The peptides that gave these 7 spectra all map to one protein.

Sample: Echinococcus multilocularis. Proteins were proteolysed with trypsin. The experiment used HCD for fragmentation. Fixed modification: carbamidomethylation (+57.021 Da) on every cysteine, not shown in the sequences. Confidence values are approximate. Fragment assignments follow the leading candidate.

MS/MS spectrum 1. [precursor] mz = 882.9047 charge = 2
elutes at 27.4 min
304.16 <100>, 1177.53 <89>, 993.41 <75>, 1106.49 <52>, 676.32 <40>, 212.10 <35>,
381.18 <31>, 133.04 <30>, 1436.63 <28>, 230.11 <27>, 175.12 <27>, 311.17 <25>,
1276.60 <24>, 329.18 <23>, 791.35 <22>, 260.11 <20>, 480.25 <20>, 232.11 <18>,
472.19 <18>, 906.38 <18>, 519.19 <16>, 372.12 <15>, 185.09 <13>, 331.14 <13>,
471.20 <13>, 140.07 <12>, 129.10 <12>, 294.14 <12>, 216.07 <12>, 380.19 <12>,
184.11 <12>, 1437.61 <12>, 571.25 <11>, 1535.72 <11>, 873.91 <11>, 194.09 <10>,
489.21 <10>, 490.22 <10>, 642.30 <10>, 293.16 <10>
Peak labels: 175.12 y1; 304.16 y2; 490.22 y4; 676.32 y6; 791.35 y7; 906.38 y8; 993.41 y9; 1106.49 y10; 1177.53 y11; 1276.60 y12; 1436.63 y13; 230.11 b2; 329.18 b3; 489.21 b4; 212.10 b2-H2O; 311.17 b3-H2O; 471.20 b4-H2O; 472.19 b4-NH3; 571.25 b5-NH3; 642.30 b6-NH3; 873.91 precursor-H2O²⁺; 232.11 int. VC-CO; 260.11 int. VC; 331.14 int. CVA; 133.04 C(cam) immonium
Peptide: QTVCVALSDDSVADER (prob. 99%)

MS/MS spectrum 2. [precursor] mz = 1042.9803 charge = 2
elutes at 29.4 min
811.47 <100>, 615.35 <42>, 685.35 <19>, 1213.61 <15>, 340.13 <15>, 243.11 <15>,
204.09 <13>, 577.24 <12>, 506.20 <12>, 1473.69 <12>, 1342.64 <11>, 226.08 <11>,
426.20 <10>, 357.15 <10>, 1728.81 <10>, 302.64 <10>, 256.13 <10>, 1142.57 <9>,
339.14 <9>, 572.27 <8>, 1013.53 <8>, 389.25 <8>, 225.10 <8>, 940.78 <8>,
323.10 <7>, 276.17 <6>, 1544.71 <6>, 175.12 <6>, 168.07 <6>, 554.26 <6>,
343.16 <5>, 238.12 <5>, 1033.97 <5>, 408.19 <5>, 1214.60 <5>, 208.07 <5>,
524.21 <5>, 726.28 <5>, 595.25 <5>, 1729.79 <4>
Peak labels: 175.12 y1; 276.17 y2; 389.25 y3; 615.35 y5; 811.47 y7; 1013.53 y9; 1142.57 y10; 1213.61 y11; 1342.64 y12; 1473.69 y13; 1544.71 y14; 1728.81 y16; 243.11 b2; 357.15 b3; 225.10 b2-H2O; 226.08 b2-NH3; 339.14 b3-H2O; 340.13 b3-NH3; 524.21 b5-NH3; 595.25 b6-NH3; 726.28 b7-NH3; 1033.97 precursor-H2O²⁺; 238.12 int. PSA-H2O; 256.13 int. PSA
Peptide: QNNPSAMEAESDPVPEITR (prob. 99%)

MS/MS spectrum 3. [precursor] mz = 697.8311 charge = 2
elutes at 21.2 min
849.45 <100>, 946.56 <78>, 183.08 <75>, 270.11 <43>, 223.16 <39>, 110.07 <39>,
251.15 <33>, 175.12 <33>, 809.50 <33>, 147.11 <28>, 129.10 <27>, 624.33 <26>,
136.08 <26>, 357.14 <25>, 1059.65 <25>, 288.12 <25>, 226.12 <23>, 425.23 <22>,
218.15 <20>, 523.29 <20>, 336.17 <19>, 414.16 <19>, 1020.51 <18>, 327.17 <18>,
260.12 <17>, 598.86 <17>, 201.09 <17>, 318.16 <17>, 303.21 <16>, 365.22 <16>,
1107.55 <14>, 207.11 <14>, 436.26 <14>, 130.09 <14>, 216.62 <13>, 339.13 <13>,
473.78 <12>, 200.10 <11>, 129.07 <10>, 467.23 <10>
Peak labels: 147.11 y1; 218.15 y2; 365.22 y3; 436.26 y4; 523.29 y5; 624.33 y6; 849.45 y8; 425.23 y8²⁺; 1020.51 y10; 1107.55 y11; 201.09 b2; 288.12 b3; 129.10 y1-H2O; 130.09 y1-NH3; 183.08 b2-H2O; 270.11 b3-H2O; 357.14 b4-H2O; 414.16 b5-H2O; 260.12 a3; 226.12 int. PQ; 327.17 int. PQT
Peptide: [Acetyl]-SASSGNPQTSAFAK (prob. 99%)
Apparently also in the isolation window: TPHIHGITHLIR, charge 2, m/z 697.90; its peaks: 175.12 y1; 336.17 b3; 809.50 y7; 946.56 y8; 1059.65 y9

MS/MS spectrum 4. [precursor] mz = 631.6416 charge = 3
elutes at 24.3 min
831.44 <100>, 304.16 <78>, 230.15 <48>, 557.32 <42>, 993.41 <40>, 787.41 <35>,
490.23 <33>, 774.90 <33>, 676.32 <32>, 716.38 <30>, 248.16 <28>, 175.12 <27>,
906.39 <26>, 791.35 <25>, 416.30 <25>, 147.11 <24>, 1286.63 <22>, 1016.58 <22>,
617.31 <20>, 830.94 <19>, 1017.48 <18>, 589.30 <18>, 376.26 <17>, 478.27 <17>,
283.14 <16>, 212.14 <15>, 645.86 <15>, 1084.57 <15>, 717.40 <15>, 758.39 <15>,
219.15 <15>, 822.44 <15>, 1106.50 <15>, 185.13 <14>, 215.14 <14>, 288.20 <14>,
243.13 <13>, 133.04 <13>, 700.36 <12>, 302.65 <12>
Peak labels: 175.12 y1; 304.16 y2; 490.23 y4; 589.30 y5; 676.32 y6; 791.35 y7; 993.41 y9; 1106.50 y10; 617.31 b5; 716.38 b6; 787.41 b7; 133.04 C(cam) immonium
Peptide: KQTVCVALSDDSVADER (prob. 99%)

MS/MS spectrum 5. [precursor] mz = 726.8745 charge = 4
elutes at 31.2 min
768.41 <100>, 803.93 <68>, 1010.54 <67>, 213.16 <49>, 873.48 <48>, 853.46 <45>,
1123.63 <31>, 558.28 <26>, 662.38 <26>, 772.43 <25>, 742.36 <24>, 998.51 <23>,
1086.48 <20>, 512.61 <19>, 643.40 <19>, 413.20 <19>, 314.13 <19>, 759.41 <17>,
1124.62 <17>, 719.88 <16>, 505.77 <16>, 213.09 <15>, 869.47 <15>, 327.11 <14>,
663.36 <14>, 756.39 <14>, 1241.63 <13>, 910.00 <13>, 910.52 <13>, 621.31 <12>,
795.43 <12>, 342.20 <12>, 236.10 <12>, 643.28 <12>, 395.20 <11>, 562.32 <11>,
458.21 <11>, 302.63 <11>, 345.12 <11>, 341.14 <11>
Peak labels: 772.43 y7; 873.48 y8; 1010.54 y9; 505.77 y9²⁺; 1123.63 y10; 562.32 y10²⁺; 662.38 y12²⁺; 719.88 y13²⁺; 768.41 y14²⁺; 512.61 y14³⁺; 803.93 y15²⁺; 853.46 y16²⁺; 910.00 y17²⁺; 213.16 b2; 342.20 b3; 558.28 b5; 742.36 b7; 1086.48 b10; 759.41 y14-H2O²⁺; 213.09 int. DP; 314.13 int. TDP; 327.11 int. PSC-H2O; 345.12 int. PSC; 413.20 int. PDTV; 458.21 int. PSCI
Peptide: VIETDPSPSCIVAPDTVIHTEGSPVKR (prob. 99%)

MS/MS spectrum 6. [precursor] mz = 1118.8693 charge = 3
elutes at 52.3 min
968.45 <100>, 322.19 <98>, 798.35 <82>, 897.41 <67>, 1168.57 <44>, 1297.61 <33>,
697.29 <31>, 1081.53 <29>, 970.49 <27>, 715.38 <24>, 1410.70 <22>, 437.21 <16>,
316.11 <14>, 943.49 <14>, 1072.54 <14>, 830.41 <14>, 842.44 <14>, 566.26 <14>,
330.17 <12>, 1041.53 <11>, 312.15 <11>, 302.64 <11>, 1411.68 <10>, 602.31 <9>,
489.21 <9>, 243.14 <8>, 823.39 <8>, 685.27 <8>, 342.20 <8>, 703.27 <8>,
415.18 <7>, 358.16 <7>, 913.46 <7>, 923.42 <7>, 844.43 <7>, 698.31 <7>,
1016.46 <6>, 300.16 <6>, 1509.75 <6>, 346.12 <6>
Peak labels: 322.19 y2; 437.21 y3; 566.26 y4; 697.29 y5; 798.35 y6; 897.41 y7; 968.45 y8; 1081.53 y9; 1168.57 y10; 1297.61 y11; 1410.70 y12; 1509.75 y13; 489.21 b4; 715.38 b6; 830.41 b7; 943.49 b8; 1072.54 b9; 823.39 b14²⁺; 923.42 b16²⁺; 300.16 int. IDA; 312.15 int. TID-H2O; 316.11 int. DAE; 330.17 int. TID; 342.20 int. DLI; 346.12 int. DET; 358.16 int. DLE; 415.18 int. DAEV
Peptide: NKMDLIDLEDETIDAEVLESLAVTMEDFR (prob. 99%)

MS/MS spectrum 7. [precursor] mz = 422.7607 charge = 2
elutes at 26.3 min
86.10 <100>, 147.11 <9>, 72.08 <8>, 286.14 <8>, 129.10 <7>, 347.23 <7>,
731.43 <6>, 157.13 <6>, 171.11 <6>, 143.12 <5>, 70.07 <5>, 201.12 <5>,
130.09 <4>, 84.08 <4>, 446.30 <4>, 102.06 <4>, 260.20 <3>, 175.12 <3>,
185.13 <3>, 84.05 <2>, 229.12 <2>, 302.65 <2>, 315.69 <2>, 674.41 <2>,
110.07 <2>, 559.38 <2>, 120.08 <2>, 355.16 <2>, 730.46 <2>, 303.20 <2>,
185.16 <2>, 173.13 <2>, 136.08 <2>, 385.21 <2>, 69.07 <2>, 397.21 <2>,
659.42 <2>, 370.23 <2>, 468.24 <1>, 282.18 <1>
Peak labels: 147.11 y1; 260.20 y2; 347.23 y3; 446.30 y4; 559.38 y5; 674.41 y6; 731.43 y7; 171.11 b2; 286.14 b3; 129.10 y1-H2O; 130.09 y1-NH3; 143.12 a2; 173.13 int. SI-CO; 201.12 int. SI; 229.12 int. DI; 385.21 int. GDIV; 72.08 V immonium; 84.08 K-NH3 immonium; 86.10 L/I immonium
Peptide: LGDIVSIK (prob. 99%)

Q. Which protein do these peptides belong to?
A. vesicle-fusing ATPase (EmuJ_000471600, A0A068XZ47).

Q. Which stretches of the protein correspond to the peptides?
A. SASSGNPQTSAFAK (2-15), KQTVCVALSDDSVADER (60-76), QTVCVALSDDSVADER (61-76), LGDIVSIK (91-98), VIETDPSPSCIVAPDTVIHTEGSPVKR (160-186), NKMDLIDLEDETIDAEVLESLAVTMEDFR (418-446), QNNPSAMEAESDPVPEITR (707-725).

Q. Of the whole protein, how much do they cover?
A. Coverage: 114 of 796 residues, 14%.